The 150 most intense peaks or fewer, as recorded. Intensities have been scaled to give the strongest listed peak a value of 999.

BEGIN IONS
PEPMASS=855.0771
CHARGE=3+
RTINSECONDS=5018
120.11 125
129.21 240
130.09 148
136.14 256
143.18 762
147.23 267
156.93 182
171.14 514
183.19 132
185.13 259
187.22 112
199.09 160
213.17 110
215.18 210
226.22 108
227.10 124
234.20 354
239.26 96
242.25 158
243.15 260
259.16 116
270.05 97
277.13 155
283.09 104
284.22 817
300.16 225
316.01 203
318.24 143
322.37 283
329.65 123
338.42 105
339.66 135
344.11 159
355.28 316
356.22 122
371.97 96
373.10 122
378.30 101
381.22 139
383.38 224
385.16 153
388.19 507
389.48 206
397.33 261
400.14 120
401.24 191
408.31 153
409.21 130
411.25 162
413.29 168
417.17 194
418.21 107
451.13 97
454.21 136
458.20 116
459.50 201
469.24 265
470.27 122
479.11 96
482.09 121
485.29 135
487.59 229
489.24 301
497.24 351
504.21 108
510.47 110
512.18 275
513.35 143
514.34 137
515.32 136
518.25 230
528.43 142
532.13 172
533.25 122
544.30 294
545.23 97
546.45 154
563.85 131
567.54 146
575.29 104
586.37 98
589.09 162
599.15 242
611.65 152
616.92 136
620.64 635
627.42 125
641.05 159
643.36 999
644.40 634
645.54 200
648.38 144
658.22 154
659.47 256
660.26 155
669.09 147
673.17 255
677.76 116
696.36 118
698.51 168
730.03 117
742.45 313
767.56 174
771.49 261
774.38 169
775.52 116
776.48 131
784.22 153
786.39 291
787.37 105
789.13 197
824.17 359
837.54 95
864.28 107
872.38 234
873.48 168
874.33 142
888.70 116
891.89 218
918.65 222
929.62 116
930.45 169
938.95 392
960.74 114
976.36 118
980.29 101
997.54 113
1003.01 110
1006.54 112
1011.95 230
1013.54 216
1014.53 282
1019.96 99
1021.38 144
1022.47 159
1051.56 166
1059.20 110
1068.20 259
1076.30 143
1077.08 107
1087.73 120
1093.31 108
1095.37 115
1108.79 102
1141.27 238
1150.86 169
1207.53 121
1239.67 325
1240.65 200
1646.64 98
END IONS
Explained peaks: none
Likeliest peptide: no peptide assigned
Observed mass: 2562.209 Da

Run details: The sample material stems from Salmonella phage SPN3US. Recorded for this sample: material: cells; medium: M9CA medium with glucose. Cleaved with trypsin. Acquired on Orbitrap Fusion Lumos. Fragment masses are of low resolution, good to about 0.5 m/z.